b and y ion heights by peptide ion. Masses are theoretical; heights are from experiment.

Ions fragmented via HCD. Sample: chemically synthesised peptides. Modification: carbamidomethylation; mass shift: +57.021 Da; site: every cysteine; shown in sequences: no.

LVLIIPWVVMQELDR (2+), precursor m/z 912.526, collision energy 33
	175.119	149 (y1)
	213.160	499 (b2)
	290.146	19 (y2)
	326.244	914 (b3)
	403.230	25 (y3)
	439.328	324 (b4)
	532.273	20 (y4)
	552.412	17 (b5)
	636.824	49 (y10²⁺)
	660.331	26 (y5)
	693.366	6 (y11²⁺)
	791.372	59 (y6)
	890.440	107 (y7)
	989.508	73 (y8)
	1175.588	43 (y9)
	1272.641	999 (y10)
	1385.725	147 (y11)
	1498.809	38 (y12)
	1611.893	17 (y13)

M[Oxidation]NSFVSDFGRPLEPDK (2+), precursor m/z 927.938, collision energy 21
	147.113	145 (y1)
	262.086	180 (b2)
	349.118	103 (b3)
	359.193	999 (y3)
	488.235	181 (y4)
	496.186	123 (b4)
	595.254	209 (b5)
	698.372	414 (y6)
	748.846	161 (b13²⁺)
	797.313	294 (b7)
	854.885	254 (b15²⁺)
	911.495	138 (y8)
	1058.563	742 (y9)
	1173.590	183 (y10)
	1260.622	572 (y11)
	1359.690	267 (y12)
	1367.641	140 (b12)
	1496.684	946 (b13)
	1506.759	87 (y13)
	1593.791	120 (y14)
	1708.764	94 (b15)

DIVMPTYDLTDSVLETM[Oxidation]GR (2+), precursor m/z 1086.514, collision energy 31
	175.119	125 (y1)
	229.118	999 (b2)
	328.187	758 (b3)
	379.176	70 (y3)
	480.223	126 (y4)
	609.266	91 (y5)
	722.350	133 (y6)
	857.404	182 (y15²⁺)
	908.451	139 (y8)
	1023.478	122 (y9)
	1124.525	168 (y10)
	1237.609	95 (y11)
	1352.636	134 (y12)
	1713.800	238 (y15)

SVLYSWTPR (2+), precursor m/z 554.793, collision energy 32
	175.119	36 (y1)
	187.108	748 (b2)
	272.172	120 (y2)
	300.192	290 (b3)
	323.669	6 (y5²⁺)
	373.219	122 (y3)
	405.201	10 (y6²⁺)
	461.743	9 (y7²⁺)
	463.255	14 (b4)
	550.287	5 (b5)
	559.299	236 (y4)
	646.331	999 (y5)
	809.394	975 (y6)
	922.478	765 (y7)

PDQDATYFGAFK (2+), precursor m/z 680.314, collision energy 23
	147.113	539 (y1)
	213.087	999 (b2)
	294.181	329 (y2)
	341.146	762 (b3)
	365.218	134 (y3)
	422.240	398 (y4)
	456.173	626 (b4)
	527.210	469 (b5)
	569.308	515 (y5)
	574.275	313 (y10²⁺)
	732.372	600 (y6)
	833.419	935 (y7)
	904.456	662 (y8)
	1019.483	696 (y9)
	1147.542	501 (y10)
	1262.569	581 (y11)

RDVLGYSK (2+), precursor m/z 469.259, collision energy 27
	147.113	483 (y1)
	234.145	705 (y2)
	271.158	11 (b5²⁺)
	272.135	84 (b2)
	352.690	11 (b6²⁺)
	371.204	59 (b3)
	396.206	66 (b7²⁺)
	397.208	79 (y3)
	454.230	128 (y4)
	484.288	216 (b4)
	541.309	562 (b5)
	567.314	50 (y5)
	666.382	54 (y6)
	704.373	999 (b6)
	781.409	42 (y7)
	791.405	669 (b7)

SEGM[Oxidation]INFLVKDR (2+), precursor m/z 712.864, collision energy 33
	175.119	414 (y1)
	217.082	235 (b2)
	274.103	490 (b3)
	290.146	204 (y2)
	389.235	18 (y6²⁺)
	418.241	417 (y3)
	421.139	419 (b4)
	446.256	60 (y7²⁺)
	502.798	90 (y8²⁺)
	517.309	363 (y4)
	534.223	54 (b5)
	576.316	78 (y9²⁺)
	604.826	360 (y10²⁺)
	630.393	429 (y5)
	648.266	26 (b6)
	669.348	50 (y11²⁺)
	777.462	455 (y6)
	795.334	34 (b7)
	891.505	999 (y7)
	908.418	14 (b8)
	1004.589	501 (y8)
	1151.624	28 (y9)
	1208.646	101 (y10)
	1250.609	31 (b11)

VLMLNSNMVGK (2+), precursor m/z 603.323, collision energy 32
	147.113	147 (y1)
	204.134	256 (y2)
	213.160	999 (b2)
	303.203	126 (y3)
	344.200	205 (b3)
	431.726	21 (y8²⁺)
	434.243	75 (y4)
	457.284	10 (b4)
	497.246	58 (y9²⁺)
	548.286	89 (y5)
	553.788	17 (y10²⁺)
	635.318	230 (y6)
	749.361	687 (y7)
	862.445	628 (y8)
	903.443	21 (b8)
	993.486	761 (y9)
	1106.570	101 (y10)

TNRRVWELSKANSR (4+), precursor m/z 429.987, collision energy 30
	175.119	159 (y1)
	188.601	10 (y3²⁺)
	216.098	17 (b2)
	224.119	45 (y4²⁺)
	262.151	207 (y2)
	264.654	48 (b4²⁺)
	288.167	79 (y5²⁺)
	331.683	62 (y6²⁺)
	376.194	623 (y3)
	381.540	9 (b9³⁺)
	388.225	64 (y7²⁺)
	407.228	68 (b6²⁺)
	424.239	30 (b10³⁺)
	447.231	999 (y4)
	447.918	210 (b11³⁺)
	449.249	54 (y11³⁺)
	452.746	46 (y8²⁺)
	471.749	623 (b7²⁺)
	485.932	13 (b12³⁺)
	514.943	14 (b13³⁺)
	528.291	248 (b8²⁺)
	545.786	36 (y9²⁺)
	571.807	464 (b9²⁺)
	575.326	110 (y5)
	595.320	13 (y10²⁺)
	635.854	294 (b10²⁺)
	662.358	84 (y6)
	671.373	18 (b11²⁺)
	775.442	12 (y7)

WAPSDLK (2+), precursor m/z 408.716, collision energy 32
	147.113	190 (y1)
	258.124	181 (b2)
	260.197	489 (y2)
	280.158	179 (y5²⁺)
	375.224	89 (y3)
	462.256	131 (y4)
	559.309	999 (y5)
	630.346	311 (y6)

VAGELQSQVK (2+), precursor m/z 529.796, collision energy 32
	147.113	69 (y1)
	171.113	450 (b2)
	228.134	108 (b3)
	246.181	51 (y2)
	351.711	32 (y6²⁺)
	357.177	61 (b4)
	374.240	40 (y3)
	416.232	4 (y7²⁺)
	444.743	15 (y8²⁺)
	461.272	237 (y4)
	470.261	14 (b5)
	480.261	43 (y9²⁺)
	589.330	242 (y5)
	598.320	9 (b6)
	702.414	363 (y6)
	813.410	30 (b8)
	831.457	85 (y7)
	888.479	999 (y8)
	912.479	3 (b9)
	959.516	458 (y9)

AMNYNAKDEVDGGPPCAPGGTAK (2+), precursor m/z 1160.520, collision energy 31
	218.150	68 (y2)
	317.128	189 (b3)
	319.198	63 (y3)
	376.219	75 (y4)
	530.293	999 (y6)
	601.330	214 (y7)
	665.271	126 (b6)
	858.414	106 (y9)
	908.393	137 (b8)
	955.467	418 (y10)
	1012.488	95 (y11)
	1037.436	147 (b9)
	1069.510	373 (y12)
	1136.504	127 (b10)
	1184.536	185 (y13)
	1251.531	145 (b11)
	1283.605	82 (y14)
	1365.574	100 (b13)
	1412.647	111 (y15)
	1527.674	155 (y16)
	1790.747	117 (b17)

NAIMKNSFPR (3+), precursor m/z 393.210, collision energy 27
	136.589	16 (y2²⁺)
	175.119	673 (y1)
	186.087	259 (b2)
	272.172	999 (y2)
	299.171	117 (b3)
	374.709	484 (y6²⁺)
	419.240	166 (y3)
	440.229	935 (y7²⁺)
	496.771	385 (y8²⁺)
	506.272	284 (y4)
	532.289	502 (y9²⁺)
	620.315	671 (y5)
	748.410	355 (y6)
	879.451	96 (y7)